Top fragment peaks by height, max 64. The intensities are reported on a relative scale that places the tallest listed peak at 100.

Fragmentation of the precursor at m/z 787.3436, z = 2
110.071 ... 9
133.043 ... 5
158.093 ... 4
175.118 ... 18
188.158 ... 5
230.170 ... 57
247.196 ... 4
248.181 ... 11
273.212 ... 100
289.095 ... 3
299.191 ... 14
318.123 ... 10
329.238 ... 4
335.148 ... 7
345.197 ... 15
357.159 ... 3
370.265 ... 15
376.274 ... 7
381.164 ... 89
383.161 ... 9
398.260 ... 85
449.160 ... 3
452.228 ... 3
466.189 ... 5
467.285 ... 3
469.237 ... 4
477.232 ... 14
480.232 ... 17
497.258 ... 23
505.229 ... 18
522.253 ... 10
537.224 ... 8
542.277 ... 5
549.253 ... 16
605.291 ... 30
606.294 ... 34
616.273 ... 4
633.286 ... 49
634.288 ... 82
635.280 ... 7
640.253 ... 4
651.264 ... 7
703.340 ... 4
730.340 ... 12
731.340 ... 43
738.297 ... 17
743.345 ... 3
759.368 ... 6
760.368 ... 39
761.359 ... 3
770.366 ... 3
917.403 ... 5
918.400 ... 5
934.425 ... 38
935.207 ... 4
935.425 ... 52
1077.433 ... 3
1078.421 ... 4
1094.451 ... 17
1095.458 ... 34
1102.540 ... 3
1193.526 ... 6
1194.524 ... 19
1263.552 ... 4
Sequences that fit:
1. (tmt)-C(triox)VC(cam)PVSNAMC(cam)R - fairly confident, 90%
Modified residues: a TMT 6/10/11-plex tag on the N-terminus, trioxidation on C1, carbamidomethylation on C3 and carbamidomethylation on C10
Chemical formula: C57[13C]4H105N18[15N]O21S4
Calculated mass: 1572.6720 Da
Bond coverage: 9 of 10
Measured neutral mass: 1572.673 Da
Annotated peaks:
110.071 ... 9 (?)
133.043 ... 5 (immonium C(cam))
158.093 ... 4 (y1-17)
175.118 ... 18 (y1)
188.158 ... 5 (?)
230.170 ... 57 (cleaved tag)
247.196 ... 4 (?)
248.181 ... 11 (?)
273.212 ... 100 (?)
289.095 ... 3 (?)
299.191 ... 14 (?)
318.123 ... 10 (y2-17)
329.238 ... 4 (?)
335.148 ... 7 (y2)
345.197 ... 15 (?)
357.159 ... 3 (internal VC(cam)P)
370.265 ... 15 (?)
376.274 ... 7 (?)
381.164 ... 89 (b1)
383.161 ... 9 (?)
398.260 ... 85 (?)
449.160 ... 3 (y3-17)
452.228 ... 3 (?)
466.189 ... 5 (y3)
467.285 ... 3 (?)
469.237 ... 4 (internal PVSNA)
477.232 ... 14 (?)
480.232 ... 17 (b2)
497.258 ... 23 (?)
505.229 ... 18 (?)
522.253 ... 10 (?)
537.224 ... 8 (y4)
542.277 ... 5 (?)
549.253 ... 16 (?)
605.291 ... 30 (?)
606.294 ... 34 (?)
616.273 ... 4 (?)
633.286 ... 49 (?)
634.288 ... 82 (?)
635.280 ... 7 (?)
640.253 ... 4 (b3)
651.264 ... 7 (y5)
703.340 ... 4 (?)
730.340 ... 12 (?)
731.340 ... 43 (?)
738.297 ... 17 (y6)
743.345 ... 3 (?)
759.368 ... 6 (?)
760.368 ... 39 (?)
761.359 ... 3 (?)
770.366 ... 3 (?)
917.403 ... 5 (y8-17)
918.400 ... 5 (y8-17 13C)
934.425 ... 38 (y8)
935.207 ... 4 (?)
935.425 ... 52 (?)
1077.433 ... 3 (y9-17)
1078.421 ... 4 (?)
1094.451 ... 17 (y9)
1095.458 ... 34 (?)
1102.540 ... 3 (?)
1193.526 ... 6 (y10)
1194.524 ... 19 (?)
1263.552 ... 4 (?)

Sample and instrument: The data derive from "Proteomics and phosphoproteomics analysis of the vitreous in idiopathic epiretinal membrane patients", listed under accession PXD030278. The sample originates from Homo sapiens. Sample conditions: material: vitreous humor. The enzyme used for digestion was trypsin. Data were collected with HCD fragmentation on Orbitrap Exploris 480.